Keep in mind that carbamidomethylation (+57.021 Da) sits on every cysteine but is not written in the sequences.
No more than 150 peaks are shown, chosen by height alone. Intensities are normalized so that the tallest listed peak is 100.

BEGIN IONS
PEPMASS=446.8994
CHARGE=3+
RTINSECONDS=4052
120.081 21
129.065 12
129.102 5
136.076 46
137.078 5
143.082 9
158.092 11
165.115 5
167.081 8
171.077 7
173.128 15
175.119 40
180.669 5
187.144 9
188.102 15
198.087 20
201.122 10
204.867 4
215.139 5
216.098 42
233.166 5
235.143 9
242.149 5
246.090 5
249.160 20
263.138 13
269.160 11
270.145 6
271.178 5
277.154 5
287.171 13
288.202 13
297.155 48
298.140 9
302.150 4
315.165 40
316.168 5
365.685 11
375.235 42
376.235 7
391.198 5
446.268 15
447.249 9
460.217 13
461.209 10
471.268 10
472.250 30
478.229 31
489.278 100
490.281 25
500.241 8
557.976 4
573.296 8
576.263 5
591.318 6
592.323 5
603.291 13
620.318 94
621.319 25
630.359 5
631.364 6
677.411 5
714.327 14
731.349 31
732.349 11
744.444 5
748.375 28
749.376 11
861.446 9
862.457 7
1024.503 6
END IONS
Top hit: NTVYLQMNSLR
Certainty: 0.99
Mods: none
Chemical formula: C57H95N17O18S
Theoretical neutral mass: 1337.6762 Da
Precursor error: +0.1 ppm
Explained intensity: 79%
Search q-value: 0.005
Source protein: Immunoglobulin alpha-2 heavy chain (P0DOX2)
Residues: 76-86
Organism: Homo sapiens
Precursor neutral mass: 1337.676 Da
Stretches of unproven order: N1-T2
Fragment ions: y4+ at 489.278, y5+ at 620.318, b3-H2O+ at 297.155, Imm-Y at 136.076, b2+ at 216.098, y3+ at 375.235, b3+ at 315.165, y1+ at 175.119, y6-NH3+ at 731.349, b4+ at 478.229, y4-NH3+ at 472.250, y6+ at 748.375, y5+ isotope at 621.319, y4+ isotope at 490.281, internal-YL-CO at 249.160, b2-H2O+ at 198.087, internal-TV-CO at 173.128, a2+ at 188.102, y2+ at 288.202, b4-H2O+ at 460.217, a3+ at 287.171, y5-NH3+ at 603.291, internal-VY at 263.138, y1-NH3+ at 158.092, y6-NH3+ isotope at 732.349, y6-H2O++ at 365.685, y6+ isotope at 749.376, y4-H2O+ at 471.268, internal-TV at 201.122, internal-VY-CO at 235.143, b3-NH3+ at 298.140, b5-H2O+ at 573.296, y3+ isotope at 376.235, b5+ at 591.318, y2-NH3+ at 271.178, internal-YL at 277.154, Imm-Y isotope at 137.078, b3+ isotope at 316.168, internal-LQ at 242.149, internal-MN at 246.090, y5-NH3++ at 302.150

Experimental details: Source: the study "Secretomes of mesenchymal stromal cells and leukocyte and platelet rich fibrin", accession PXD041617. Sampled organism(s): Homo sapiens. Proteolysis was carried out with trypsin. Instrument: LTQ Orbitrap Elite (fragmentation by HCD).